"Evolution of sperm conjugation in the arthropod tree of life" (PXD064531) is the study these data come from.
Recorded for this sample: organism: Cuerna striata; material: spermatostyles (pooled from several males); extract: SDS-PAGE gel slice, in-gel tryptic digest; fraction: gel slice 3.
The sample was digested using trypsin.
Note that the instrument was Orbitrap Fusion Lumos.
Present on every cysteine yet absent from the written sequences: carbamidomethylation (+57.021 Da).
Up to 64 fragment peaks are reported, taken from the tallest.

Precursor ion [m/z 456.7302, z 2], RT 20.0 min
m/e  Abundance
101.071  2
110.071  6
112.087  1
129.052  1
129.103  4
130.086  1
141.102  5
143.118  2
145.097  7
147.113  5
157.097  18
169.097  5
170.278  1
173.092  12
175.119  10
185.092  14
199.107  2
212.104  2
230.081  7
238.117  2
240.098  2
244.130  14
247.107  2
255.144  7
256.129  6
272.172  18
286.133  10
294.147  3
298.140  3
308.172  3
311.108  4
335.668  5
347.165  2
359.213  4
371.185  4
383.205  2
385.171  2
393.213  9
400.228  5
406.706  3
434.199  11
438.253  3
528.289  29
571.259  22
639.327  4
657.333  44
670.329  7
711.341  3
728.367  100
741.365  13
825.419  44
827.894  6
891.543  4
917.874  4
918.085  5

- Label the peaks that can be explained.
  175.12  y1
272.17  y2
400.23  y3
528.29  y4
657.33  y5
728.37  y6
825.42  y7
185.09  b2
256.13  b3
385.17  b4
255.14  y2-NH3
383.21  y3-NH3
639.33  y5-H2O
711.34  y6-NH3
238.12  b3-H2O
157.10  a2
141.10  internal-PA-CO
169.10  internal-PA
298.14  internal-PAE
101.07  imm Q
112.09  imm R-NH3

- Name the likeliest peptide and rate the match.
  1. SPAEQQPR (very strong, 99%)